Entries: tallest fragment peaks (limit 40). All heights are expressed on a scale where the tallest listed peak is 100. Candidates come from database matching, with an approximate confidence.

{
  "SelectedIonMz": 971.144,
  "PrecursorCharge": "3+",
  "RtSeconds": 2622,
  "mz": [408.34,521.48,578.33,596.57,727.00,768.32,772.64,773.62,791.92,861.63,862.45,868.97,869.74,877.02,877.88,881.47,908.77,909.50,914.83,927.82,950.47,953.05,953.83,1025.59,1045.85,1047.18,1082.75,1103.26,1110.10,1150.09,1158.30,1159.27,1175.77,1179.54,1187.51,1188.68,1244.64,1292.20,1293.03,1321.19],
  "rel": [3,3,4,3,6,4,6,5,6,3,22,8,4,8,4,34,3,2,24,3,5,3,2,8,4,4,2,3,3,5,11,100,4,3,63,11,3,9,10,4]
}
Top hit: unidentified
Observed mass: 2910.410 Da

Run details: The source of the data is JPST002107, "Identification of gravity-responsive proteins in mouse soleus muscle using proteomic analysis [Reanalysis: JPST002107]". Origin (species): Mus musculus. Experimental condition: strain: C57BL/6J; material: soleus muscle; treatment: hypergravity. Proteins were subjected to digestion with trypsin. What were the spectra measured on? LTQ Orbitrap Elite. Fragment m/z values are accurate only to about 0.5.